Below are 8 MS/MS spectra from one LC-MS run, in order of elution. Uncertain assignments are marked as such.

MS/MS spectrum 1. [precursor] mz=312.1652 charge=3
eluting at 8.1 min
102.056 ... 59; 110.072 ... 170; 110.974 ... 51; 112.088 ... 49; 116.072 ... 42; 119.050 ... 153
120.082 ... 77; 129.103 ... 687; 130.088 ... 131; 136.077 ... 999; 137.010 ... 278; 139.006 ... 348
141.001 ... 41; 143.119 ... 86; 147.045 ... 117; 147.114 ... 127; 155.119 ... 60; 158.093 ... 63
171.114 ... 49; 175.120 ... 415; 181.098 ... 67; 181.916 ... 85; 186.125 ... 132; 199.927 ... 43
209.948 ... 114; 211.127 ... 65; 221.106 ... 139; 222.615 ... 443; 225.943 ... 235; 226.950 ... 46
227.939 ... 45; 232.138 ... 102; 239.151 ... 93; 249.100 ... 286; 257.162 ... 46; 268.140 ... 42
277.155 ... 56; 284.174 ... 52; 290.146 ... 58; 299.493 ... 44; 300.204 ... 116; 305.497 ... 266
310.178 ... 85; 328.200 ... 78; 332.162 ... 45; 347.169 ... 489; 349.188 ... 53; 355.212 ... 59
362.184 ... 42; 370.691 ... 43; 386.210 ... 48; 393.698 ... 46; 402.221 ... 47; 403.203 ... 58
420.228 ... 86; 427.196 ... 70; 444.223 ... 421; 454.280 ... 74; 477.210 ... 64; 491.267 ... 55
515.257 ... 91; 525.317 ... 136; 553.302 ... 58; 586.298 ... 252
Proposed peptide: YGKAAPGDR
Assignment confidence: 0.99
Mods: none
Mass error: +7.4 ppm
Backbone bonds with an ion: 7 of 8
Precursor neutral mass: 933.474 Da
Identified fragments: Imm-R-NH3 (112.088); Imm-Y (136.077); y1-NH3 (158.093); y1 (175.120); internal-GK (186.125); y4++ (222.615); internal-GKA (257.162); y2 (290.146); internal-GKAA (328.200); b3-NH3 (332.162); y3 (347.169); b3 (349.188); y8++ (386.210); b4-H2O (402.221); b4-NH3 (403.203); b4 (420.228); y4-NH3 (427.196); y4 (444.223); b5 (491.267); y5 (515.257); y6 (586.298)

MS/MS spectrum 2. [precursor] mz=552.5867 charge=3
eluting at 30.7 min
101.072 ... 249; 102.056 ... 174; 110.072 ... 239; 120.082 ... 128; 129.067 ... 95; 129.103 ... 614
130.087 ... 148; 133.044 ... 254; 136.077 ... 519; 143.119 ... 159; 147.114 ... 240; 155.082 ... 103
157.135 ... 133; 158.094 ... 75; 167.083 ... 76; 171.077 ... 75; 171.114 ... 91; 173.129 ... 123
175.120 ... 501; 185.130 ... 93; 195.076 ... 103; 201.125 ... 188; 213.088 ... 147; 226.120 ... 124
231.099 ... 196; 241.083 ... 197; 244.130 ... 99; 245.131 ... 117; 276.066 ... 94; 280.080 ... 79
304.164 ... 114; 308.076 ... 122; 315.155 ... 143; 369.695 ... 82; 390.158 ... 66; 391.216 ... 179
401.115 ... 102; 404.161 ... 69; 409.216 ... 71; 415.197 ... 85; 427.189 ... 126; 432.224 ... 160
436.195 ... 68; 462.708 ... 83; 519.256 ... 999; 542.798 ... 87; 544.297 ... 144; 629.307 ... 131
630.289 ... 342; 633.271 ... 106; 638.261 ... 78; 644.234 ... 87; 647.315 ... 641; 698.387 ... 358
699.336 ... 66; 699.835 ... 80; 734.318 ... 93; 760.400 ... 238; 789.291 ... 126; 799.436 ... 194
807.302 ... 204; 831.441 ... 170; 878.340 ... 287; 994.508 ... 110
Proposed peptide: EEC[Carbamidomethyl]DKYALQSQQ[Deamidated]R
Assignment confidence: 0.95
Mods: carbamidomethylation on C3 and deamidation on Q12
Mass error: +7.6 ppm
Backbone bonds with an ion: 9 of 12
Precursor neutral mass: 1654.738 Da
Identified fragments: Imm-Q (101.072); a1 (102.056); Imm-C(cam) (133.044); Imm-Y (136.077); internal-AL-CO (157.135); y1-NH3 (158.094); y1 (175.120); internal-AL (185.130); a2 (231.099); b2-H2O (241.083); internal-DK (244.130); internal-C[Carbamidomethyl]D (276.066); y2 (304.164); y5-H2O++ (315.155); b3-H2O (401.115); internal-C[Carbamidomethyl]DK (404.161); y3-NH3 (415.197); y3 (432.224); y4 (519.256); y5-H2O (629.307); y5-NH3 (630.289); b5-H2O (644.234); y5 (647.315); y11++ (699.336); y11++ 13C (699.835); y6 (760.400); b6-H2O (807.302); y7 (831.441); b7-H2O (878.340); y8 (994.508)

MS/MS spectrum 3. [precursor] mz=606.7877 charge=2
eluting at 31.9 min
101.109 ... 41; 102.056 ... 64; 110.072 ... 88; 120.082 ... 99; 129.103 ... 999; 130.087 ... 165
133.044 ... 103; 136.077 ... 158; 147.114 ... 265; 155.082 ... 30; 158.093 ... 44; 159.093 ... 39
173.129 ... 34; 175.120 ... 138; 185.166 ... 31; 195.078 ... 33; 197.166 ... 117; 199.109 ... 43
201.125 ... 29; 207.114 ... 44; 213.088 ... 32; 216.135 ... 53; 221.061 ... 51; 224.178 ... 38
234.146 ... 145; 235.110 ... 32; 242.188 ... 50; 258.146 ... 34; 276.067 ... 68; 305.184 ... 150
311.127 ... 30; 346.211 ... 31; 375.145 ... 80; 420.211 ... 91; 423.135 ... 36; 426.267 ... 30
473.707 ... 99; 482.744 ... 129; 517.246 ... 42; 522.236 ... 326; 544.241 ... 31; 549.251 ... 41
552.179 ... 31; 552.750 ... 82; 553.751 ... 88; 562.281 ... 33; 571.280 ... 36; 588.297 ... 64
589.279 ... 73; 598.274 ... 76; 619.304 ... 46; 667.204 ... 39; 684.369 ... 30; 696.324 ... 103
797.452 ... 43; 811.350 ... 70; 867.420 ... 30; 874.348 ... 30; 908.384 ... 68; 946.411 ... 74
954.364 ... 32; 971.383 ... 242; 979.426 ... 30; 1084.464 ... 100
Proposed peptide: KIC[Carbamidomethyl]DFEN[Deamidated]ASK
Assignment confidence: 0.99
Mods: carbamidomethylation on C3 and deamidation on N7
Mass error: +9.6 ppm
Backbone bonds with an ion: 9 of 9
Precursor neutral mass: 1211.561 Da
Identified fragments: a1 (101.109); Imm-E (102.056); Imm-F (120.082); y1-H2O (129.103); y1-NH3 (130.087); Imm-C(cam) (133.044); y1 (147.114); y2-H2O (216.135); b2-H2O (224.178); y2 (234.146); b2 (242.188); y3 (305.184); y4 (420.211); internal-C[Carbamidomethyl]DF (423.135); b4 (517.246); y5 (549.251); internal-C[Carbamidomethyl]DFE (552.179); prec-NH3++ (598.274); y6 (696.324); y7 (811.350); b7 (908.384); y8-NH3 (954.364); y8 (971.383); b8 (979.426); y9 (1084.464)

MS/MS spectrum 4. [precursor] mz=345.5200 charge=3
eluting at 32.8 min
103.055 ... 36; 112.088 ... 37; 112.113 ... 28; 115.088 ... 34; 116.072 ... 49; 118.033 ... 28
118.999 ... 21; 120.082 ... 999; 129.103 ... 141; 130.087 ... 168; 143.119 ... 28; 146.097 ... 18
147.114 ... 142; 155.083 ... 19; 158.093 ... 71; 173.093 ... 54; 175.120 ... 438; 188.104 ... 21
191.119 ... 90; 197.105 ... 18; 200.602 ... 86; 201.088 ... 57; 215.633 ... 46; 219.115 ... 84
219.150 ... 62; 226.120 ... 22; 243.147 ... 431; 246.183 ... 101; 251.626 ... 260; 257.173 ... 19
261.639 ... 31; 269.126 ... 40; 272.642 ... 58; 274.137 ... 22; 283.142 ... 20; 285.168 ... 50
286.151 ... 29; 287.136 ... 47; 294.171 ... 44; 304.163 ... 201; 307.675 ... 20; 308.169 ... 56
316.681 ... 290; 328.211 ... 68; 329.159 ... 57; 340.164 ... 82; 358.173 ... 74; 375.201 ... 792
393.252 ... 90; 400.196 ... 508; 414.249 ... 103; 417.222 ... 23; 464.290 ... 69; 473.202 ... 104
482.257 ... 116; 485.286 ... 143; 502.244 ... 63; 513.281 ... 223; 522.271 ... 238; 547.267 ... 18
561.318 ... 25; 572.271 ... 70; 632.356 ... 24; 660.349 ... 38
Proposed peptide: AGRDIFAQ[Deamidated]R
Assignment confidence: 0.99
Mods: deamidation on Q8
Mass error: +7.4 ppm
Backbone bonds with an ion: 7 of 8
Precursor neutral mass: 1033.538 Da
Identified fragments: Imm-R-NH3 (112.088); Imm-F (120.082); y1-NH3 (158.093); internal-AQ[Deamidated]-CO (173.093); y1 (175.120); y3++ (188.104); internal-FA-CO (191.119); b4++ (200.602); internal-AQ[Deamidated] (201.088); internal-FA (219.115); a3 (257.173); y4++ (261.639); b3 (285.168); y2-H2O (286.151); y2-NH3 (287.136); y2 (304.163); internal-GRD (329.159); y3-NH3 (358.173); y3 (375.201); b4 (400.196); y8++ (482.257); a5 (485.286); b5 (513.281); y4 (522.271); a6 (632.356); b6 (660.349)

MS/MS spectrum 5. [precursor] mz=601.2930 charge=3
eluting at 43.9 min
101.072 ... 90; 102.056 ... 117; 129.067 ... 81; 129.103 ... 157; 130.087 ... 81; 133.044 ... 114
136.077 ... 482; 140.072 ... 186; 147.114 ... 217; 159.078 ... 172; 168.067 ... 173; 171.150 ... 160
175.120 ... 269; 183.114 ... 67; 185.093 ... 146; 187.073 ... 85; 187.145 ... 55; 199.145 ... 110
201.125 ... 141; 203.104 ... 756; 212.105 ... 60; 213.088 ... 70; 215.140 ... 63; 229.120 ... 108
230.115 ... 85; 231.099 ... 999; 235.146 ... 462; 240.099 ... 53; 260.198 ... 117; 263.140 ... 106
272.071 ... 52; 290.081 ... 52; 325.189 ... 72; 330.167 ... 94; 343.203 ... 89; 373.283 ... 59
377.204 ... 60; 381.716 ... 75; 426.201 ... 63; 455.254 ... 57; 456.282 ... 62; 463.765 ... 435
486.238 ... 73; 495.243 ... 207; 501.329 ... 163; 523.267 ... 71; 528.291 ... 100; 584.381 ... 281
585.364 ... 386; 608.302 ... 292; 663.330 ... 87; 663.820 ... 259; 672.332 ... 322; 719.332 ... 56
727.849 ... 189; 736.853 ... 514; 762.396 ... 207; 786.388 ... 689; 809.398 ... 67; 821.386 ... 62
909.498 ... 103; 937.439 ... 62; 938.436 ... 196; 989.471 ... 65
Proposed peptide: TQ[Deamidated]VEQC[Carbamidomethyl]EPVNDAVRR
Assignment confidence: 0.99
Mods: deamidation on Q2 and carbamidomethylation on C6
Mass error: +8.2 ppm
Backbone bonds with an ion: 8 of 14
Precursor neutral mass: 1800.857 Da
Identified fragments: Imm-Q (101.072); Imm-E (102.056); Imm-C(cam) (133.044); internal-DA-CO (159.078); y1 (175.120); internal-DA (187.073); internal-Q[Deamidated]V-CO (201.125); a2 (203.104); b2-H2O (213.088); internal-Q[Deamidated]V (229.120); b2 (231.099); internal-C[Carbamidomethyl]E-H2O (272.071); internal-C[Carbamidomethyl]E (290.081); b3 (330.167); internal-PVND (426.201); y8-NH3++ (455.254); y8++ (463.765); y4 (501.329); y9++ (528.291); y10++ (608.302); y11-H2O++ (663.330); y11-NH3++ (663.820); y11++ (672.332); y12-H2O++ (727.849); y12++ (736.853); y13++ (786.388); y8-NH3 (909.498)

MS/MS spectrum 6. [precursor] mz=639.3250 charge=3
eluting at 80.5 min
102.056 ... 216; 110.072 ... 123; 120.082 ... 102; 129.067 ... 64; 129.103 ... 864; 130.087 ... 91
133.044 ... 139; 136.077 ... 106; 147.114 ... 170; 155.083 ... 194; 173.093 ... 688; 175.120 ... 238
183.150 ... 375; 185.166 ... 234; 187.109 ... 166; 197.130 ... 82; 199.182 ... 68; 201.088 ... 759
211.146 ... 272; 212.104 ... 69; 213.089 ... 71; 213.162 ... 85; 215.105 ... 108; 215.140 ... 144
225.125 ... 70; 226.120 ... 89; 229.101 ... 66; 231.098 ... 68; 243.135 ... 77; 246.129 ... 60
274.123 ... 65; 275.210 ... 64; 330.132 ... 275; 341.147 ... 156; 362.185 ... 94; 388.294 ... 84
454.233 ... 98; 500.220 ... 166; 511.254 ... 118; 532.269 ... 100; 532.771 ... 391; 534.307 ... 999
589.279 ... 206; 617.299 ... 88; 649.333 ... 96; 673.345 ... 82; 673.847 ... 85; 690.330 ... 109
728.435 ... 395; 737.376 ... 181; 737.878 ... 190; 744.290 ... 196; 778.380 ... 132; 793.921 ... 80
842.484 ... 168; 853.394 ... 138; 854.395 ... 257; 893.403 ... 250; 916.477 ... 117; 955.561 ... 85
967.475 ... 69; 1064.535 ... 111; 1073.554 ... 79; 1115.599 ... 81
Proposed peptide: AQ[Deamidated]ELGATEC[Carbamidomethyl]LNPQDLKK
Assignment confidence: 0.99
Mods: deamidation on Q2 and carbamidomethylation on C9
Mass error: +9.1 ppm
Backbone bonds with an ion: 11 of 16
Precursor neutral mass: 1914.953 Da
Identified fragments: Imm-E (102.056); y1-H2O (129.103); y1-NH3 (130.087); Imm-C(cam) (133.044); y1 (147.114); a2 (173.093); b2 (201.088); y2 (275.210); b3 (330.132); internal-PQD (341.147); y3 (388.294); internal-PQDL (454.233); y11++ (673.345); y11++ 13C (673.847); y6 (728.435); y13++ (737.376); y13++ 13C (737.878); y14++ (793.921); y7 (842.484); y8 (955.561); y9 (1115.599)

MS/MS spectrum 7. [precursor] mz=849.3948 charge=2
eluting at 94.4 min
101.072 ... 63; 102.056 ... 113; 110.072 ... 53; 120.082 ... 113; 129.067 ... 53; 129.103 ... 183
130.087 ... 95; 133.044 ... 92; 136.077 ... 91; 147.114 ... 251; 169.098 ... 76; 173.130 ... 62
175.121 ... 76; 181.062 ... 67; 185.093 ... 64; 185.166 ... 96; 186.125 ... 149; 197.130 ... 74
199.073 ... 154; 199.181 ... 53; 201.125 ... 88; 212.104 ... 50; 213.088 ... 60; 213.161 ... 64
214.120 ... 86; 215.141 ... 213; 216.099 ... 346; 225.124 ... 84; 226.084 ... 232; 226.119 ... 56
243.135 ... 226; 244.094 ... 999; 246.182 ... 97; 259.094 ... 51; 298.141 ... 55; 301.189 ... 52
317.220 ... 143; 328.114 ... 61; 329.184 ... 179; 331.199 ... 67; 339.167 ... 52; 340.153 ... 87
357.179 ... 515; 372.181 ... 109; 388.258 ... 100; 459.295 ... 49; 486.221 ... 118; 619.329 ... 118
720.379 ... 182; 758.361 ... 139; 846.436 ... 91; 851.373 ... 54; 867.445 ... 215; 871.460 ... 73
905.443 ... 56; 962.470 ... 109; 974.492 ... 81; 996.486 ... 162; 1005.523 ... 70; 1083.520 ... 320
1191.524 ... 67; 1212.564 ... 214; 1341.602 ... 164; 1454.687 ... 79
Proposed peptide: N[Deamidated]QLEESEFTC[Carbamidomethyl]AAAVK
Assignment confidence: 0.60
Next best: NQ[Deamidated]LEESEFTC[Carbamidomethyl]AAAVK, probability 0.35
The fragments leave the site open.
Precursor neutral mass: 1696.775 Da
Identified fragments for the first candidate: Imm-Q (101.072); Imm-E (102.056); Imm-F (120.082); y1-H2O (129.103); y1-NH3 (130.087); Imm-C(cam) (133.044); y1 (147.114); internal-AAA (214.120); internal-LE-CO (215.141); a2 (216.099); internal-LE-H2O (225.124); b2-H2O (226.084); internal-LE (243.135); b2 (244.094); y2 (246.182); internal-EE (259.094); y3 (317.220); a3 (329.184); b3-H2O (339.167); b3-NH3 (340.153); b3 (357.179); internal-LEE (372.181); y4 (388.258); y5 (459.295); b4 (486.221); y6 (619.329); y7 (720.379); y8 (867.445); y9 (996.486); y10 (1083.520); y11 (1212.564); y12 (1341.602); y13 (1454.687)

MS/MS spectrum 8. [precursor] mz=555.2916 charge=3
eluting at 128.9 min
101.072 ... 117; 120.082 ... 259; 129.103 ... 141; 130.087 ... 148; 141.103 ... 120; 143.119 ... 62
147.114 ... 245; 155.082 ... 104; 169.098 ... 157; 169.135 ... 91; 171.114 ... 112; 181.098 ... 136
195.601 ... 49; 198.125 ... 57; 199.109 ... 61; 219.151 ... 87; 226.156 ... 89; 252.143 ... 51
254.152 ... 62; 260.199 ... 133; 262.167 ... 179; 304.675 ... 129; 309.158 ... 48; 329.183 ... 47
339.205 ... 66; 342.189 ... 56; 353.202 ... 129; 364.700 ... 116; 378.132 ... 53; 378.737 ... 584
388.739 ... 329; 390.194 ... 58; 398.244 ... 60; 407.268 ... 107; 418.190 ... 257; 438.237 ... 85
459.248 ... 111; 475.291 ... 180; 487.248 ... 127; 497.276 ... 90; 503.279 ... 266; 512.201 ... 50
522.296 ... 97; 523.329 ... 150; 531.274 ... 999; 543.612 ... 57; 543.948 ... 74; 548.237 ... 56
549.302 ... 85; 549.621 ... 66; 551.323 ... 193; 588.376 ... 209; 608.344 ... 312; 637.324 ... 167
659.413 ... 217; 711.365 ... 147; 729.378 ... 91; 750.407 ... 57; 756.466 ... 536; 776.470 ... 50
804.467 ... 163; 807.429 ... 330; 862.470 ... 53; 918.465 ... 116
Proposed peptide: RC[Carbamidomethyl]TLPTQGIDDFLK
Assignment confidence: 0.99
Mods: carbamidomethylation on C2
Mass error: +7.8 ppm
Backbone bonds with an ion: 10 of 13
Precursor neutral mass: 1662.853 Da
Identified fragments: Imm-Q (101.072); Imm-F (120.082); y1-H2O (129.103); y1-NH3 (130.087); y1 (147.114); y2 (260.199); internal-DDF (378.132); a3 (390.194); y3 (407.268); b3 (418.190); y8-H2O++ (459.248); internal-PTQGI (497.276); a4 (503.279); y4 (522.296); b4 (531.274); prec-NH3+++ (549.621); y5 (637.324); b6-H2O (711.365); b6 (729.378); y6 (750.407); y7 (807.429); y8-NH3 (918.465)

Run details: The sample is from Homo sapiens. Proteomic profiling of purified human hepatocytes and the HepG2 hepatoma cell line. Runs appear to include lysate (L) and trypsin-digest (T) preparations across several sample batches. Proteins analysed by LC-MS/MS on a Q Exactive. Sample conditions: method: Q Exactive, LC-MS/MS. Protease used: trypsin. Fragmentation | HCD.